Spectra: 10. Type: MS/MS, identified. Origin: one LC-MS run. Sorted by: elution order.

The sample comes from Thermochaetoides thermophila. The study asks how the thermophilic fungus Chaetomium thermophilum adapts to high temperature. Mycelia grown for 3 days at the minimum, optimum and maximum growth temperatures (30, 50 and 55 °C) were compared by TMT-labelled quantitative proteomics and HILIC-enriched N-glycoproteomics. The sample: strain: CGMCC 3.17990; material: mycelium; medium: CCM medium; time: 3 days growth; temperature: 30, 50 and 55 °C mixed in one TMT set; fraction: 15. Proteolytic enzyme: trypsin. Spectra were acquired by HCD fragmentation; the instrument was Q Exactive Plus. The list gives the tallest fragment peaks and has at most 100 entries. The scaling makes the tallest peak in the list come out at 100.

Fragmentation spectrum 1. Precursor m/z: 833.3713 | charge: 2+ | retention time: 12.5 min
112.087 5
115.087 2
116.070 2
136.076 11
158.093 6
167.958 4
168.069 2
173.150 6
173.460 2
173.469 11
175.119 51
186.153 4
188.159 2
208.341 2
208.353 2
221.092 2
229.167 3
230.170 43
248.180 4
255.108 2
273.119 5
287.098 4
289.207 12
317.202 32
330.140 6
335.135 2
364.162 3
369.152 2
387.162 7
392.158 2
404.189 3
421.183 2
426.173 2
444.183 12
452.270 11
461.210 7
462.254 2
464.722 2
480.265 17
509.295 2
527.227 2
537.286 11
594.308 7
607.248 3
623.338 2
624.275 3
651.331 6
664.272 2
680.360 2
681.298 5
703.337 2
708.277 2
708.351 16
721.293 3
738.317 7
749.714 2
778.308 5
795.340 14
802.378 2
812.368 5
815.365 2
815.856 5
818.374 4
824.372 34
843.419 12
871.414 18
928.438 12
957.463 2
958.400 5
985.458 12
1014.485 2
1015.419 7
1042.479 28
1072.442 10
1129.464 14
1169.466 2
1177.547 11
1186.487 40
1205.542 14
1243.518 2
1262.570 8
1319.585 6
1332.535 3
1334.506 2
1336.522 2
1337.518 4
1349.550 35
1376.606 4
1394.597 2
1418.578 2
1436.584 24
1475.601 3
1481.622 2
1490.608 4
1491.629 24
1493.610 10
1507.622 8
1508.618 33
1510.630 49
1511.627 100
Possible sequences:
1) [+229.1629]-SYGGGGYGGGYGGGDR (99%)
Measured neutral mass: 1664.728 Da
Residues the ladder does not order: none
Peak labels: 112.087 Imm-R-NH3; 136.076 Imm-Y; 158.093 y1-NH3+; 175.119 y1+; 221.092 int. YG; 230.170 intact tag; 273.119 y2-NH3+; 287.098 int. GGGD; 289.207 a1+; 317.202 b1+; 330.140 y3-NH3+; 335.135 int. YGGG; 387.162 y4-NH3+; 404.189 y4+; 444.183 y5-NH3+; 452.270 a2+; 461.210 y5+; 462.254 b2-H2O+; 480.265 b2+; 509.295 a3+; 537.286 b3+; 594.308 b4+; 607.248 y6-NH3+; 623.338 a5+; 624.275 y6+; 651.331 b5+; 664.272 y7-NH3+; 680.360 a6+; 681.298 y7+; 708.351 b6+; 721.293 y8-NH3+; 738.317 y8+; 778.308 y9-NH3+; 795.340 y9+; 824.372 p-H2O++; 843.419 a7+; 871.414 b7+; 928.438 b8+; 957.463 a9+; 958.400 y10+; 985.458 b9+; 1014.485 a10+; 1015.419 y11+; 1042.479 b10+; 1072.442 y12+; 1129.464 y13+; 1169.466 y14-NH3+; 1177.547 a11+; 1186.487 y14+; 1205.542 b11+; 1262.570 b12+; 1319.585 b13+; 1332.535 y15-NH3+; 1349.550 y15+; 1376.606 b14+; 1491.629 b15+

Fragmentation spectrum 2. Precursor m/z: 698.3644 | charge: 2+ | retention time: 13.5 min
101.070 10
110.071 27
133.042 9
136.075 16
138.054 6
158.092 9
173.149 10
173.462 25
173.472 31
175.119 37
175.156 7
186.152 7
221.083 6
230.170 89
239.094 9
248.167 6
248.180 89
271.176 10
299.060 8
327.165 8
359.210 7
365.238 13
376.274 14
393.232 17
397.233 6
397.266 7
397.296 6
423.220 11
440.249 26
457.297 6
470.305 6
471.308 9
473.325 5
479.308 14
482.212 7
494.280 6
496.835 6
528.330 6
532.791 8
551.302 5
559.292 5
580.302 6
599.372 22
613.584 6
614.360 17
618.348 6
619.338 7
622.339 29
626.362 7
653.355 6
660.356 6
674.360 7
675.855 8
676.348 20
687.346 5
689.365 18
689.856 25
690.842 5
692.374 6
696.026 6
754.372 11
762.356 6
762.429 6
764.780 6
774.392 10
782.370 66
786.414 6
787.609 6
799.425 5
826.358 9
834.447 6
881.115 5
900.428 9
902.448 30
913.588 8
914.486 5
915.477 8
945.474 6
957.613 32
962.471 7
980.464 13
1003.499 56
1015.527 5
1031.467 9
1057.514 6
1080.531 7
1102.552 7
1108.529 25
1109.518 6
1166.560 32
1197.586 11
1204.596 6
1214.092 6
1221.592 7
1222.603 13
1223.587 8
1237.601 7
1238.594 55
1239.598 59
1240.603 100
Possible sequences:
1) [+229.1629]-YTGAC[+57.0215]PTQIR (99%)
Measured neutral mass: 1394.714 Da
Residues the ladder does not order: P6-T7
Peak labels: 101.070 Imm-Q; 133.042 Imm-C(cam); 136.075 Imm-Y; 158.092 y1-NH3+; 175.119 y1+; 230.170 intact tag; 271.176 y2-NH3+; 327.165 int. PTQ; 365.238 a1+; 393.232 b1+; 423.220 y7++; 440.249 int. PTQI; 494.280 b2+; 551.302 b3+; 614.360 y5+; 622.339 b4+; 689.365 p-H2O++; 689.856 p-NH3++; 754.372 a5+; 774.392 y6+; 782.370 b5+; 902.448 y8+; 980.464 b7+; 1003.499 y9+; 1080.531 a8+; 1108.529 b8+; 1204.596 b9-NH3+

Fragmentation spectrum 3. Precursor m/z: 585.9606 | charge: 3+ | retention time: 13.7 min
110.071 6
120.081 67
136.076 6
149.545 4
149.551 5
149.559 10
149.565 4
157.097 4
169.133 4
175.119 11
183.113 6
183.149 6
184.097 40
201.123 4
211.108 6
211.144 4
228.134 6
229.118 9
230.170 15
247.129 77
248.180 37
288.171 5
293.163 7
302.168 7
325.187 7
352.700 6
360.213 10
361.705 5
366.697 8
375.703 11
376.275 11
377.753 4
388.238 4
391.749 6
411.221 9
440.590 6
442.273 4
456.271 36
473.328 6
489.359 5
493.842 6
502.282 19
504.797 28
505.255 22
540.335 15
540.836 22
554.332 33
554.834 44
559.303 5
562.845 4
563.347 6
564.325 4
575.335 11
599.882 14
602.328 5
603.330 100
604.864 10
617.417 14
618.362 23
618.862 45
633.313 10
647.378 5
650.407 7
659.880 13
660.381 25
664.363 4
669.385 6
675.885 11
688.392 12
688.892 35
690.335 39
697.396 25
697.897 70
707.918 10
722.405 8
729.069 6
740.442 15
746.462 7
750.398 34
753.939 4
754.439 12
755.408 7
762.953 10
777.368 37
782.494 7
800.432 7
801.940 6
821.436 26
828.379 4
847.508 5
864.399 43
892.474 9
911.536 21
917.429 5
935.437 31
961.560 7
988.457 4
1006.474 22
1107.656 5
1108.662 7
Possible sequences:
1) [+229.1629]-SANTFAASSGQGC[+57.0215]IR (99%)
Measured neutral mass: 1754.860 Da
Residues the ladder does not order: S1-A2, G12-I14
Peak labels: 120.081 Imm-F; 175.119 y1+; 230.170 intact tag; 388.238 b2+; 502.282 b3+; 505.255 y4+; 575.335 a4+; 603.330 b4+; 633.313 y5+; 690.335 y6+; 722.405 a5+; 750.398 b5+; 777.368 y7+; 821.436 b6+; 864.399 y8+; 892.474 b7+; 917.429 y9-H2O+; 935.437 y9+; 988.457 y10-H2O+; 1006.474 y10+

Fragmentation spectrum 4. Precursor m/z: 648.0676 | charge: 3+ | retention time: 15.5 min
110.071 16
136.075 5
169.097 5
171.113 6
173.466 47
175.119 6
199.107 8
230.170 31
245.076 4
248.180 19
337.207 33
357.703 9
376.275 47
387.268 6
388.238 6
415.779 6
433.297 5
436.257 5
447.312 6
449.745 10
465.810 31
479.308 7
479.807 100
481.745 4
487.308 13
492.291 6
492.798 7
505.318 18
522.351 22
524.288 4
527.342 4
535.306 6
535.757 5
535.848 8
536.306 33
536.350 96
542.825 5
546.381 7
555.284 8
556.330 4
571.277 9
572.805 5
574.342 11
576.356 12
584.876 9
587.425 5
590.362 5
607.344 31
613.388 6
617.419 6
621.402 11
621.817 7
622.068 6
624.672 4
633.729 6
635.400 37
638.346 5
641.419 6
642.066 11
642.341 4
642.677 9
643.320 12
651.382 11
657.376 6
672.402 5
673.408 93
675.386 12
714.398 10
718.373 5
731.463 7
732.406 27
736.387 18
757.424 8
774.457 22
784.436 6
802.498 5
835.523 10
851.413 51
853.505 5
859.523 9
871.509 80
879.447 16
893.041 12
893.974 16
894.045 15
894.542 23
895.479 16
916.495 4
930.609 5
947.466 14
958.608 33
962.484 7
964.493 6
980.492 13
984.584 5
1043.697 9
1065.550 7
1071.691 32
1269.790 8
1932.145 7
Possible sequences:
1) [+229.1629]-K[+229.1629]VSGQLPTPAEK[+229.1629] (99%)
Measured neutral mass: 1941.181 Da
Residues the ladder does not order: V2-S3
Peak labels: 169.097 int. PA; 171.113 int. PT-CO; 199.107 int. PT; 230.170 intact tag; 337.207 y4++; 376.275 y1+; 387.268 b3++; 415.779 b4++; 436.257 y6++; 479.807 b5++; 487.308 y2-H2O+; 492.798 y7++; 505.318 y2+; 527.342 b6-H2O++; 536.350 b6++; 576.356 y3+; 584.876 b7++; 587.425 b1+; 635.400 b8++; 642.066 p-H2O+++; 673.408 y4+; 757.424 y5-NH3+; 774.457 y5+; 853.505 y6-H2O+; 871.509 y6+; 930.609 a5+; 958.608 b5+; 984.584 y7+; 1043.697 a6+; 1071.691 b6+; 1269.790 b8+

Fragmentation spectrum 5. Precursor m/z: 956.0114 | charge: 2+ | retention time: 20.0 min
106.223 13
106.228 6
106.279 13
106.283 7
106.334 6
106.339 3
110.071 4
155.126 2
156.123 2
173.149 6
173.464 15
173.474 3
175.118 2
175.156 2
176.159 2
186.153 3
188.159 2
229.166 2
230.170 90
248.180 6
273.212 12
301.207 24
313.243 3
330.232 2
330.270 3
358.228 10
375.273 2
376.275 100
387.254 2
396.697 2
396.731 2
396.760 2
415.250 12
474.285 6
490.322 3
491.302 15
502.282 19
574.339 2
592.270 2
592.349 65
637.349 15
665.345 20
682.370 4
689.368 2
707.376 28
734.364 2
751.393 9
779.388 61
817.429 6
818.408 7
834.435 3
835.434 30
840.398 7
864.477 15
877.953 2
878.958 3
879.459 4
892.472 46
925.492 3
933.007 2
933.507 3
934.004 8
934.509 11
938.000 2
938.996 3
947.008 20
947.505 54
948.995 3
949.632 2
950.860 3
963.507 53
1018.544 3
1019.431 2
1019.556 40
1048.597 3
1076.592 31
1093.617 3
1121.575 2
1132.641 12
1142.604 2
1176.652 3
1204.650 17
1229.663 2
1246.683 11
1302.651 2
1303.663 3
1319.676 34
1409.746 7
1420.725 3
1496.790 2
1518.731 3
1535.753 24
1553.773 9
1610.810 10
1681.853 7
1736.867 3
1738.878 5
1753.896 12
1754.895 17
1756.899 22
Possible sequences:
1) [+229.1629]-AGGSYNLALQDTDK[+229.1629] (99%)
Measured neutral mass: 1910.008 Da
Residues the ladder does not order: none
Peak labels: 230.170 intact tag; 273.212 a1+; 301.207 b1+; 330.232 a2+; 358.228 b2+; 376.275 y1+; 387.254 a3+; 415.250 b3+; 474.285 a4+; 491.302 y2+; 502.282 b4+; 574.339 y3-H2O+; 592.349 y3+; 637.349 a5+; 665.345 b5+; 689.368 y4-H2O+; 707.376 y4+; 751.393 a6+; 779.388 b6+; 817.429 y5-H2O+; 818.408 y5-NH3+; 835.434 y5+; 864.477 a7+; 892.472 b7+; 947.008 p-H2O++; 947.505 p-NH3++; 963.507 b8+; 1019.556 y7+; 1048.597 a9+; 1076.592 b9+; 1132.641 y8+; 1176.652 a10+; 1204.650 b10+; 1229.663 y9-NH3+; 1246.683 y9+; 1302.651 b11-NH3+; 1303.663 b11-NH3+ iso1; 1319.676 b11+; 1409.746 y10+; 1420.725 b12+; 1496.790 y11+; 1518.731 b13-NH3+; 1535.753 b13+; 1610.810 y13+

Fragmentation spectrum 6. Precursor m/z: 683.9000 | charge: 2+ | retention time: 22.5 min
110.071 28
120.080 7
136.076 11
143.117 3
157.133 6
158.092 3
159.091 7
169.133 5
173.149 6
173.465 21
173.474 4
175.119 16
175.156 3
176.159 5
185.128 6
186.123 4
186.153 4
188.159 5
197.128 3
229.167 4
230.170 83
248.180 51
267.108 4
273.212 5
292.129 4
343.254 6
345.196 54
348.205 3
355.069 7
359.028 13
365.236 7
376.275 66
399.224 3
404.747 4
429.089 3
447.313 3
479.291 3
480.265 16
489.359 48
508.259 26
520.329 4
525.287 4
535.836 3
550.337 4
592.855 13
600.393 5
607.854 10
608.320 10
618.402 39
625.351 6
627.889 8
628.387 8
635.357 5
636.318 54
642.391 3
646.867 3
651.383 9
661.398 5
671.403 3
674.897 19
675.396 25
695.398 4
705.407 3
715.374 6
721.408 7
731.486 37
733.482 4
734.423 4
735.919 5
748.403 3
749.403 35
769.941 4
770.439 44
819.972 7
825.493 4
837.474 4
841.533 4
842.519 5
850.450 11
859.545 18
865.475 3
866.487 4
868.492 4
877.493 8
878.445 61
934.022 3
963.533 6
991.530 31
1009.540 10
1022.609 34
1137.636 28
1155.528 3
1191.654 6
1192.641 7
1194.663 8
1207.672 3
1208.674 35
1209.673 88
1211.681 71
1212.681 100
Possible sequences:
1) [+229.1629]-DYQLELK[+229.1629] (99%)
Measured neutral mass: 1365.785 Da
Residues the ladder does not order: none
Peak labels: 136.076 Imm-Y; 230.170 intact tag; 345.196 b1+; 376.275 y1+; 480.265 a2+; 489.359 y2+; 508.259 b2+; 600.393 y3-H2O+; 608.320 a3+; 618.402 y3+; 636.318 b3+; 674.897 p-H2O++; 675.396 p-H2O++ iso1; 721.408 a4+; 731.486 y4+; 749.403 b4+; 841.533 y5-H2O+; 842.519 y5-NH3+; 850.450 a5+; 859.545 y5+; 878.445 b5+; 963.533 a6+; 991.530 b6+; 1022.609 y6+

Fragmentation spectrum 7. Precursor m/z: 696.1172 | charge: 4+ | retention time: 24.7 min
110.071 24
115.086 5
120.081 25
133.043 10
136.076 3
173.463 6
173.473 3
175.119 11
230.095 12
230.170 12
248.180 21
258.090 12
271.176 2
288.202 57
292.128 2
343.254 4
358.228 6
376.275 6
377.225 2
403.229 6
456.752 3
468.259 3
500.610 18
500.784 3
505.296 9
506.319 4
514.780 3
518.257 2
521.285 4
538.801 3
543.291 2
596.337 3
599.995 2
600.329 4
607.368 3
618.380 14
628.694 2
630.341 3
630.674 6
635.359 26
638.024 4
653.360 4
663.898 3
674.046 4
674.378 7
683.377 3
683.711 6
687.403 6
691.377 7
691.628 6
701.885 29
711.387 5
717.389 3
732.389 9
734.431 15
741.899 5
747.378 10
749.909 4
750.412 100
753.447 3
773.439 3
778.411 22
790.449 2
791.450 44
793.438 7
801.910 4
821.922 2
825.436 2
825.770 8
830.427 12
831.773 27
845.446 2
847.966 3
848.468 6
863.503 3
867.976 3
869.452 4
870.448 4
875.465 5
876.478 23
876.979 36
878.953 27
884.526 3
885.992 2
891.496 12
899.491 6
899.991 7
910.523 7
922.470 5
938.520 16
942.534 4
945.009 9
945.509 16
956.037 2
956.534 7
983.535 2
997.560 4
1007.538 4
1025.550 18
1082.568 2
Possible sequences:
1) [+229.1629]-LYEVGFSPC[+57.0215]PPNSK[+229.1629]PEFQAR (99%)
Measured neutral mass: 2780.440 Da
Residues the ladder does not order: S13-K14, P15-E16, F17-A19
Peak labels: 120.081 Imm-F; 133.043 Imm-C(cam); 136.076 Imm-Y; 175.119 y1+; 230.095 int. PC[+57.0215]-CO; 230.170 intact tag; 258.090 int. PC[+57.0215]; 292.128 int. GFS; 343.254 b1+; 468.259 y10+++; 500.610 y11+++; 506.319 b2+; 521.285 y4+; 596.337 y8++; 607.368 a3+; 635.359 b3+; 653.360 y9++; 701.885 y10++; 734.431 b4+; 741.899 y11-NH3++; 747.378 y6+; 750.412 y11++; 753.447 int. PPNSK[+229.1629]; 773.439 b5-H2O+; 791.450 b5+; 830.427 y12++; 870.448 y13-NH3++; 878.953 y13++; 910.523 a6+; 922.470 y14++; 938.520 b6+; 997.560 a7+; 1007.538 b7-H2O+; 1025.550 b7+

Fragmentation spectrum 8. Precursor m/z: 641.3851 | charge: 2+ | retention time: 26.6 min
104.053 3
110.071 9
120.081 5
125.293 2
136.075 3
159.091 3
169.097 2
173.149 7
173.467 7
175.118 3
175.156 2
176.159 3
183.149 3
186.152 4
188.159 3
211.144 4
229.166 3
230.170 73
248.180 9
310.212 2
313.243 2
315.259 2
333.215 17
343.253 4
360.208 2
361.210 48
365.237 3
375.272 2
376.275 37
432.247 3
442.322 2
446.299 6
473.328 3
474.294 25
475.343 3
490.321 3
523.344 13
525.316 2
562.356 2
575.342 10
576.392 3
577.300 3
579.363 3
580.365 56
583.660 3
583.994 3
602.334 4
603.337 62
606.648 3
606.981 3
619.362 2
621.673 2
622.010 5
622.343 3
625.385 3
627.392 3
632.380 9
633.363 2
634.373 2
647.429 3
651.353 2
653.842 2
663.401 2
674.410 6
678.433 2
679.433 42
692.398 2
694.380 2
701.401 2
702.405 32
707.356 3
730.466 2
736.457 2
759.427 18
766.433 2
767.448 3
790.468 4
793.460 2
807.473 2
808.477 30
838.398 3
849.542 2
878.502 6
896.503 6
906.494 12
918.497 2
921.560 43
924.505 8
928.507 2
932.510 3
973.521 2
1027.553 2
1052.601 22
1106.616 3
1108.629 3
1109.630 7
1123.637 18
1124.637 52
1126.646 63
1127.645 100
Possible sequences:
1) [+229.1629]-MLEVGFK[+229.1629] (99%)
Measured neutral mass: 1280.756 Da
Residues the ladder does not order: none
Peak labels: 104.053 Imm-M; 120.081 Imm-F; 230.170 intact tag; 333.215 a1+; 361.210 b1+; 376.275 y1+; 446.299 a2+; 474.294 b2+; 523.344 y2+; 562.356 y3-H2O+; 575.342 a3+; 580.365 y3+; 603.337 b3+; 632.380 p-H2O++; 674.410 a4+; 679.433 y4+; 702.405 b4+; 759.427 b5+; 790.468 y5-H2O+; 808.477 y5+; 878.502 a6+; 906.494 b6+; 921.560 y6+
Apparently also in the isolation window: [+229.1629]-LPAGGVGDMVM[+15.9949]ATVK[+229.1629], charge 3, m/z 640.69; its peaks: 475.343 y2+; 576.392 y3+; 625.385 b5+; 647.429 y4+; 896.503 b8+

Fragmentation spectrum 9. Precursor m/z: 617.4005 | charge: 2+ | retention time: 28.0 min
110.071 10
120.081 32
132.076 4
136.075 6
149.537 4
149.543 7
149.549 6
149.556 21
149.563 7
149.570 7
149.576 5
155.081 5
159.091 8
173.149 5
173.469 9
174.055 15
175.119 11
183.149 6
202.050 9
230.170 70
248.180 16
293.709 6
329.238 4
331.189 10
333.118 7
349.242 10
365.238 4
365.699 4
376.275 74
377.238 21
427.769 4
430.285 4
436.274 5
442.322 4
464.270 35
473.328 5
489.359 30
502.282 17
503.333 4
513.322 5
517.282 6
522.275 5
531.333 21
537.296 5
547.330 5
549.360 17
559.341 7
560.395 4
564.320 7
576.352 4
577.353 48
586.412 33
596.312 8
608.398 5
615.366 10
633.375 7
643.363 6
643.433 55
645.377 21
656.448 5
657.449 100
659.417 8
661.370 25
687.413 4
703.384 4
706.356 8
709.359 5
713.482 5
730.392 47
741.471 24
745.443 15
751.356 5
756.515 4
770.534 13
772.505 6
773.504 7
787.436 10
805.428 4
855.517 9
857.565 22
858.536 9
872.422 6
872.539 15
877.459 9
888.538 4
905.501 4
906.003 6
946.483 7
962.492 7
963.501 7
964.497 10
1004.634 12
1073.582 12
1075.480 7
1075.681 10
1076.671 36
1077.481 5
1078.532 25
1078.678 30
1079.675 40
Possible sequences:
1) [+229.1629]-FSLPAIK[+229.1629] (99%)
Measured neutral mass: 1232.786 Da
Residues the ladder does not order: none
Peak labels: 120.081 Imm-F; 230.170 intact tag; 349.242 a1+; 376.275 y1+; 377.238 b1+; 436.274 a2+; 464.270 b2+; 489.359 y2+; 549.360 a3+; 559.341 b3-H2O+; 560.395 y3+; 577.353 b3+; 608.398 p-H2O++; 657.449 y4+; 745.443 b5+; 770.534 y5+; 857.565 y6+

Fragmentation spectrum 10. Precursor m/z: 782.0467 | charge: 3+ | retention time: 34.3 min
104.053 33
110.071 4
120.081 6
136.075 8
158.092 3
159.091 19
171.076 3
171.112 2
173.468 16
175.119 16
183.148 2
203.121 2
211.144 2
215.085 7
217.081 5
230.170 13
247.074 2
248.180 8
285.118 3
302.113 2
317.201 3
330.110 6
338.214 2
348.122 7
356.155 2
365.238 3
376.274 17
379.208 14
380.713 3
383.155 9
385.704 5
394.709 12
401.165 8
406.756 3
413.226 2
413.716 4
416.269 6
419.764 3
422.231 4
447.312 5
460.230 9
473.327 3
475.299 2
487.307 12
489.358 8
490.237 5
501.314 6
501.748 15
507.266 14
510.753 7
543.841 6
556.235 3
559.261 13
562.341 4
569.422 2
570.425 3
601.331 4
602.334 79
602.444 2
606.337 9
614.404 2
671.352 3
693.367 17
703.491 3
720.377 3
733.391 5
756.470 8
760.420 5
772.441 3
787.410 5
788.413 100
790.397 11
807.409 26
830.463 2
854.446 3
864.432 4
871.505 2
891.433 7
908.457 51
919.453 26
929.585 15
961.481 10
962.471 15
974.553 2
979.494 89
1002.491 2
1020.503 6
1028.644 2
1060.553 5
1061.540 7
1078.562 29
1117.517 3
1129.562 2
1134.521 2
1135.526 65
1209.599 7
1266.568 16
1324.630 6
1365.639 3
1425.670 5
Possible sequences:
1) [+229.1629]-SVADWMTDMVATNSVQGFR (99%)
Measured neutral mass: 2343.118 Da
Residues the ladder does not order: G17-F18
Peak labels: 104.053 Imm-M; 120.081 Imm-F; 158.092 y1-NH3+; 159.091 Imm-W; 171.112 int. VA; 175.119 y1+; 217.081 int. TD; 230.170 intact tag; 247.074 int. DM; 302.113 int. DW; 317.201 b1+; 330.110 int. MTD-H2O; 348.122 int. MTD; 379.208 y3+; 416.269 b2+; 487.307 b3+; 490.237 y4-NH3+; 507.266 y4+; 602.334 b4+; 606.337 y5+; 693.367 y6+; 760.420 a5+; 788.413 b5+; 807.409 y7+; 891.433 y8-NH3+; 908.457 y8+; 919.453 b6+; 961.481 y9-H2O+; 962.471 y9-NH3+; 979.494 y9+; 1002.491 b7-H2O+; 1020.503 b7+; 1060.553 y10-H2O+; 1061.540 y10-NH3+; 1078.562 y10+; 1117.517 b8-H2O+; 1135.526 b8+; 1209.599 y11+; 1266.568 b9+; 1324.630 y12+; 1365.639 b10+; 1425.670 y13+